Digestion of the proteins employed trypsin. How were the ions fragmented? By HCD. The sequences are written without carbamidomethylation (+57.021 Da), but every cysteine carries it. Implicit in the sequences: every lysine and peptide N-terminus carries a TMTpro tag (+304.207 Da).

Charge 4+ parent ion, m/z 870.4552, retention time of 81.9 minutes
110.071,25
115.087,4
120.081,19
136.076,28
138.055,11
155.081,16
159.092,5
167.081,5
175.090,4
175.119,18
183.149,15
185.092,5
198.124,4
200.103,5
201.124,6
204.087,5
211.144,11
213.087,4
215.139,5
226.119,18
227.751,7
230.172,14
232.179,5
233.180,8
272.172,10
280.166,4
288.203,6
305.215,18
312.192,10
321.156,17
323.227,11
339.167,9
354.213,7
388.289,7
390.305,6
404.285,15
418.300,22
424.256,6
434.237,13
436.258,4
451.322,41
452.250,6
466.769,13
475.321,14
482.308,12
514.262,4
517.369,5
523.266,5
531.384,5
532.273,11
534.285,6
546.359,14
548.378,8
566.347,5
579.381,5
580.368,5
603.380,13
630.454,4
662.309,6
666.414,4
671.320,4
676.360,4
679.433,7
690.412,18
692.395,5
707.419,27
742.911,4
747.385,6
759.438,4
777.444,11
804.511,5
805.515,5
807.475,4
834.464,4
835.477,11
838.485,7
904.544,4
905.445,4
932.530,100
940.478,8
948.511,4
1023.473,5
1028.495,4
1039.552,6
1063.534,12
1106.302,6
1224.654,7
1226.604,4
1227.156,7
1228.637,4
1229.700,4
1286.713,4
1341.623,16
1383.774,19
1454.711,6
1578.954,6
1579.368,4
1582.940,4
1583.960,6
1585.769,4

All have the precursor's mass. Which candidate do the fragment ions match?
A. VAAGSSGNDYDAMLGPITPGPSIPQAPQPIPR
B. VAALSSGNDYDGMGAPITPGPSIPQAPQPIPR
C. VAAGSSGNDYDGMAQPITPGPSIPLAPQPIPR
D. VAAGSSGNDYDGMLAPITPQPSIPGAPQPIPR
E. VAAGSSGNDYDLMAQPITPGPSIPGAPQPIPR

E; VAAGSSGNDYDLMAQPITPGPSIPGAPQPIPR. In terms of matched b and y ions, the counts are 16 for A, 10 for B, 16 for C, 20 for D and 25 for E.

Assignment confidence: high, 99%
Identified fragments:
| m/z | ion |
|---|---|
| 136.076 | immonium Y |
| 155.081 | int. PG |
| 167.081 | int. PS-H2O |
| 175.119 | y1 |
| 183.149 | int. PI-CO |
| 185.092 | int. PS |
| 198.124 | int. QP-CO |
| 200.103 | int. AQ |
| 201.124 | int. SI |
| 211.144 | int. PI |
| 215.139 | int. IT |
| 226.119 | int. QP |
| 272.172 | y2 |
| 305.215 | whole tag |
| 312.192 | int. PIT |
| 339.167 | int. PGPS |
| 354.213 | y6++ |
| 404.285 | b1 |
| 436.258 | int. PQPI |
| 452.250 | int. PGPSI |
| 466.769 | y9++ |
| 475.321 | b2 |
| 482.308 | y4 |
| 546.359 | b3 |
| 603.380 | b4 |
| 690.412 | b5 |
| 692.395 | y14++ |
| 707.419 | y6 |
| 742.911 | y15++ |
| 759.438 | b6-H2O |
| 777.444 | b6 |
| 834.464 | b7 |
| 835.477 | y8 |
| 932.530 | y9 |
| 948.511 | b8 |
| 1063.534 | b9 |
| 1226.604 | b10 |
| 1229.700 | y12 |
| 1286.713 | y13 |
| 1341.623 | b11 |
| 1383.774 | y14 |
| 1454.711 | b12 |